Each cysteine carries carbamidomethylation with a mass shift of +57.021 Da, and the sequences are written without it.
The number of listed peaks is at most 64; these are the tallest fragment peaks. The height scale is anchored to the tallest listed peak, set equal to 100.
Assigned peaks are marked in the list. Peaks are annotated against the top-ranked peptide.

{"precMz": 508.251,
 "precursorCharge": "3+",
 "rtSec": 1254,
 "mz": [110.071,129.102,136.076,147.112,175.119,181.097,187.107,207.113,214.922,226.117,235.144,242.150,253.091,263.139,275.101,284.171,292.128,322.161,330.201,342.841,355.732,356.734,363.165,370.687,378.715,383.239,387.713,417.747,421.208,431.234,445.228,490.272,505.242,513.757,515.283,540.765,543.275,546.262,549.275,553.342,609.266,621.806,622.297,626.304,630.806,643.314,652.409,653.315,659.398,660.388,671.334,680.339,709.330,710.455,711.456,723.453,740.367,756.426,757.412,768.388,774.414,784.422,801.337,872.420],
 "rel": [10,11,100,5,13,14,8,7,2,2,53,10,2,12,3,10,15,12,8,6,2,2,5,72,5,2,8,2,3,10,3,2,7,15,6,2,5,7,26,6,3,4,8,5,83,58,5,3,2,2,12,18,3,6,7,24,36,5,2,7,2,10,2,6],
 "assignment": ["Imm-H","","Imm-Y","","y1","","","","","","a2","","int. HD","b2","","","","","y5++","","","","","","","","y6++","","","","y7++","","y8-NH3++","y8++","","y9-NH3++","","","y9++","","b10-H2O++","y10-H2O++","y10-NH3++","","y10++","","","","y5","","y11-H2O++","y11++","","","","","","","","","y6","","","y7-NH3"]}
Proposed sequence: YVYAHDDTNRLR
Probability: 99%
Alternative assignments: none in contention
PTMs: none | Molecular formula: C66H99N21O21 | Monoisotopic mass: 1521.7324 Da | Share of listed intensity explained: 49% | Backbone bonds with an ion: 8 of 11 | Source protein: Eukaryotic translation initiation factor 3 subunit C (A0A7M7QF20) | Position in protein: 518-529 | Species: Nasonia vitripennis

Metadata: Organism: Nasonia vitripennis. The proteins had been digested by trypsin. MS used: Q Exactive HF.